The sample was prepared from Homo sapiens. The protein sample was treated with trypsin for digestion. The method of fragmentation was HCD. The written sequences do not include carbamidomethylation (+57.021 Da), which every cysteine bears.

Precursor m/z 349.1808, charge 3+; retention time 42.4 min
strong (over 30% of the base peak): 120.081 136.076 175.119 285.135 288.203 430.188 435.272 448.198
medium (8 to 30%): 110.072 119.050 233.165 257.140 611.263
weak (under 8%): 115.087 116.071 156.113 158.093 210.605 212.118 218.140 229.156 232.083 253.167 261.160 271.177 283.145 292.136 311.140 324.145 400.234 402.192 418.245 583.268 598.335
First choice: HFYYFIR, firm
Modified residues: none; Formula: C54H68N12O10; Calculated mass: 1044.5181 Da; Error: +2.3 ppm; Backbone bonds with an ion: 5 of 6; Taxon: Homo sapiens; Order not fixed by the main ion series: H1-F2
What each peak is:
175.119,y(1)
288.203,y(2)
435.272,y(3)
218.140,y(3)(2+)
598.335,y(4)
285.135,b(2)
448.198,b(3)
611.263,b(4)
158.093,y(1)-17
271.177,y(2)-17
418.245,y(3)-17
430.188,b(3)-18
257.140,a(2)
583.268,a(4)
233.165,int. FI-28
261.160,int. FI
283.145,int. FY-28
311.140,int. FY
110.072,Imm-H
120.081,Imm-F
136.076,Imm-Y